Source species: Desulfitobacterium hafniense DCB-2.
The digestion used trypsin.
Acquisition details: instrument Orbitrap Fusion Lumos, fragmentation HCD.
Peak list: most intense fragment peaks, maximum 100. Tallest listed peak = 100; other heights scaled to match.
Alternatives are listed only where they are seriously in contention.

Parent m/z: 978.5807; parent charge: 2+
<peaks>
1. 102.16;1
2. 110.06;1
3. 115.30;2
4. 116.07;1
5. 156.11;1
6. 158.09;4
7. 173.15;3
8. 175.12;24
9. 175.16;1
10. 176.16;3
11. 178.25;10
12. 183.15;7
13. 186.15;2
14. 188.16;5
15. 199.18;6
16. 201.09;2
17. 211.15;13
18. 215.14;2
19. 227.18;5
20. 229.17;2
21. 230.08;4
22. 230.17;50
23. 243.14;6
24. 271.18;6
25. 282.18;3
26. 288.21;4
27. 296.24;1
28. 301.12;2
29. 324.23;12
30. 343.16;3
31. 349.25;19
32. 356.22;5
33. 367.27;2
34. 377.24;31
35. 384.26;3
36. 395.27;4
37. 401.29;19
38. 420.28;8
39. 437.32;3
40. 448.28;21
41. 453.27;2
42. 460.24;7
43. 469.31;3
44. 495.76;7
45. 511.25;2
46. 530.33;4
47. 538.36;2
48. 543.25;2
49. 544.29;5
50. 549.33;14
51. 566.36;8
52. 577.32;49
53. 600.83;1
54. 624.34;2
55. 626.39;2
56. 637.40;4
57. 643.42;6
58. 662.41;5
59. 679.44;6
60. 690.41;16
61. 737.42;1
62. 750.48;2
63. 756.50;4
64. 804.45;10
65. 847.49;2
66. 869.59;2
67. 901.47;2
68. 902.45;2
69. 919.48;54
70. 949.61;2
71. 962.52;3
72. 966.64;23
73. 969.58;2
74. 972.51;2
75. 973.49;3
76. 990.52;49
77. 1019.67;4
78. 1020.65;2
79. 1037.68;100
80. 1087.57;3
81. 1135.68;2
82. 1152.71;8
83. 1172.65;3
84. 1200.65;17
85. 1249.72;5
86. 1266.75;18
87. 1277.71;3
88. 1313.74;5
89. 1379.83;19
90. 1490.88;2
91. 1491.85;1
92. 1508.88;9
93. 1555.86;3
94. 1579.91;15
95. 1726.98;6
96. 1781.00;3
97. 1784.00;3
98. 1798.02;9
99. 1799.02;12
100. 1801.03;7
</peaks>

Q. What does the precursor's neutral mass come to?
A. 1955.147 Da, where the mass equals 2 times (m/z − 1.00728).

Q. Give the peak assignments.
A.
ion	m/z
y1	175.12
y2	288.21
y3	401.29
y4	530.33
y5	643.42
y6	756.50
y7	869.59
y8	966.64
y9	1037.68
y10	1152.71
y11	1266.75
y12	1379.83
y13	1508.88
y14	1579.91
b1	377.24
b2	448.28
b3	577.32
b4	690.41
b5	804.45
b6	919.48
b7	990.52
b8	1087.57
b9	1200.65
b10	1313.74
b12	1555.86
y1-NH3	158.09
y2-NH3	271.18
y3-NH3	384.26
y5-NH3	626.39
y8-NH3	949.61
y9-H2O	1019.67
y9-NH3	1020.65
y10-NH3	1135.68
y11-NH3	1249.72
y13-H2O	1490.88
y13-NH3	1491.85
b6-H2O	901.47
b6-NH3	902.45
b7-H2O	972.51
b7-NH3	973.49
a1	349.25
a2	420.28
a3	549.33
a4	662.41
a7	962.52
a9	1172.65
precursor-H2O 2+	969.58
PL-CO internal	183.15
LI-CO internal	199.18
AE internal	201.09
PL internal	211.15
EI-CO internal	215.14
LI internal	227.18
ND internal	230.08
EI internal	243.14
APL internal	282.18
NDA internal	301.12
PLI internal	324.23
IND internal	343.16
ILE internal	356.22
APLI internal	395.27
PLIL internal	437.32
LILE internal	469.31
PLILE internal	566.36
PLILEL internal	679.44
cleaved tag	230.17

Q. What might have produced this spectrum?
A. (tmt)-FAEINDAPLILELIR [99%]

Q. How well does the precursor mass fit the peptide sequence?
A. The calculated m/z is 978.5720, so the error is +8.9 ppm.

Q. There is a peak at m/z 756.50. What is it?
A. The peak at m/z 756.50 belongs to y6, i.e. the last 6 residues (ILELIR), charge 1+.

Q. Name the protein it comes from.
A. GCN5-related N-acetyltransferase (Dhaf_1688, B8FPS0), residues 12 to 26.